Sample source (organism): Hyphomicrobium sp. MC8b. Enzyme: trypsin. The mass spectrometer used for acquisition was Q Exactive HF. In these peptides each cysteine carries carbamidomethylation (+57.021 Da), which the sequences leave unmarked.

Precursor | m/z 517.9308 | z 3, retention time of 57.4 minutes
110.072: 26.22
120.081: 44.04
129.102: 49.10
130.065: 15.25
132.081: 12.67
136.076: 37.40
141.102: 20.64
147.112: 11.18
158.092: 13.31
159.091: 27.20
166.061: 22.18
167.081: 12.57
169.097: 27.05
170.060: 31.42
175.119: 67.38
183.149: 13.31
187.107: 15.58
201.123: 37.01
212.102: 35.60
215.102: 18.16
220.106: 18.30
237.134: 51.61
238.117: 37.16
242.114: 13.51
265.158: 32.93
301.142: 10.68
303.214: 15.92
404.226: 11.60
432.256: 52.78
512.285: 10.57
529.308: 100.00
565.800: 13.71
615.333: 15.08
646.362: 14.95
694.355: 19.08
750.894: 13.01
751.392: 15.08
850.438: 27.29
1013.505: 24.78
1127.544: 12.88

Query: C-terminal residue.
Arginine, i.e. R.

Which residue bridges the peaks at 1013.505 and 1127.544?
The separation is 114.039, consistent with asparagine (N) at residue mass 114.043.

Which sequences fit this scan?
VDLPNYGVFDEKR (99%)

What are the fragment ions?
- 120.081: Imm-F
- 136.076: Imm-Y
- 158.092: y1-NH3
- 175.119: y1
- 187.107: a2
- 215.102: b2
- 303.214: y2
- 432.256: y3
- 694.355: y5
- 850.438: y7
- 1013.505: y8
- 1127.544: y9

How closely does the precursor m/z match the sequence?
The calculated m/z equals 517.9316; accordingly, the error equals -1.5 ppm.

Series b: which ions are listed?
b2.

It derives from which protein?
Glutamine-dependent NAD(+) synthetase (nadE, A0A1I7NWT0, Hyphomicrobium facile), residues 116 to 128.